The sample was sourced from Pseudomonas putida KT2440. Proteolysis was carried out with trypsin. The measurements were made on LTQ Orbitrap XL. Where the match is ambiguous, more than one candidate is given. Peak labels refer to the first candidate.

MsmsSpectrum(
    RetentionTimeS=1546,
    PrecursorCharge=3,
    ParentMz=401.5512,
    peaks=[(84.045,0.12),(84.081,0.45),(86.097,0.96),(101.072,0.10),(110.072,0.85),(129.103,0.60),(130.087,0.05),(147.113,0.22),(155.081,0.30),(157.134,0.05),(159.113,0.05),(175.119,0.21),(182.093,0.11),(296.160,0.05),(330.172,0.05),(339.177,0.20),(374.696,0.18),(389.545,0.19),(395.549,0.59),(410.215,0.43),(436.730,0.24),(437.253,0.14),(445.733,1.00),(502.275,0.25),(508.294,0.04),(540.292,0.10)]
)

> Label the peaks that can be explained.
147.113	y1 +K
540.292	y4 +QQH
339.177	y5++ +H
374.696	y6++ +A
410.215	y7++ +A
445.733	y8++ +A
502.275	y9++ +L
129.103	y1-H2O
130.087	y1-NH3
182.093	b2-H2O
296.160	b3-NH3
437.253	b5-H2O
101.072	a1
395.549	precursor-H2O+++
84.045	imm(Q-NH3)
84.081	imm(K-NH3)
86.097	imm(L/I)
110.072	imm(H)

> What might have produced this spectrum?
1. QALAAAHQQHK	0.99

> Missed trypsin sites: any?
None.

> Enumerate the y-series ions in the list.
y1, y4, y5, y6, y7, y8 and y9.

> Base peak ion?
The ion y8++ gives the peak at m/z 445.733; it corresponds to the last 8 residues (AAAHQQHK), charge 2+.

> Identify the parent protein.
Cointegrate resolution protein T Tn4652 (tnpT-II, Q88HW4), residues 110 to 120.